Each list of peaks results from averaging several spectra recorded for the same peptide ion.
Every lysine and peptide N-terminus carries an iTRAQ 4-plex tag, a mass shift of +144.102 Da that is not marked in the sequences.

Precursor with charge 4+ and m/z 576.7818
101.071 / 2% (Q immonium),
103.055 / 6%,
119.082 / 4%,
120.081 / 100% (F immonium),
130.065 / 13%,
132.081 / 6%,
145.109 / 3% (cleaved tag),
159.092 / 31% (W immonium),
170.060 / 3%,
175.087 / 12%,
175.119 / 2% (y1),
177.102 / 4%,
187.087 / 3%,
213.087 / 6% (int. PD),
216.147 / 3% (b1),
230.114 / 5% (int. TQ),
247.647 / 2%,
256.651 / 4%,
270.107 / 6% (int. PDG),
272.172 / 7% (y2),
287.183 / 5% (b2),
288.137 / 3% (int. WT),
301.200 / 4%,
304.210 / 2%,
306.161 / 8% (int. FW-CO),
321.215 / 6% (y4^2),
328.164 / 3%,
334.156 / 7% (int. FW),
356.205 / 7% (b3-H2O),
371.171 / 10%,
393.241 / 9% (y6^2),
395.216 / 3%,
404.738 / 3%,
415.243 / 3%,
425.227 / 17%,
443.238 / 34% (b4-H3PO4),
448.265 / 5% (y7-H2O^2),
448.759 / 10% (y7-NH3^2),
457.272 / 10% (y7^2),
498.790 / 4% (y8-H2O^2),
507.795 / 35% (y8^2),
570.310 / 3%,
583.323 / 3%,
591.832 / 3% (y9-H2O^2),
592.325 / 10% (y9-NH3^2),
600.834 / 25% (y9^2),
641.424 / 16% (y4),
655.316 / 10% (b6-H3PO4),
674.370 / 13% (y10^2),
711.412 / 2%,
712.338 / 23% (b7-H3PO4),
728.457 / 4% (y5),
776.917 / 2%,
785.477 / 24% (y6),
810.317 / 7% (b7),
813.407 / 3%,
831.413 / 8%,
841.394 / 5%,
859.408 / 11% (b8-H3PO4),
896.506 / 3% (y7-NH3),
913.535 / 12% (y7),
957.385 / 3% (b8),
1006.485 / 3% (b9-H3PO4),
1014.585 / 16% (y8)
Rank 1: AASS(+79.97)PDGFFWTQGSPKPR
Probability correct: 50%
Could also be: AAS(+79.97)SPDGFFWTQGSPKPR 50%
Source protein: Inactive tyrosine-protein kinase PRAG1 (Prag1, Q571I4); Location: 800-817; Taxon: Mus musculus

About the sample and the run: Sample origin: Mus musculus. Acquired with HCD fragmentation.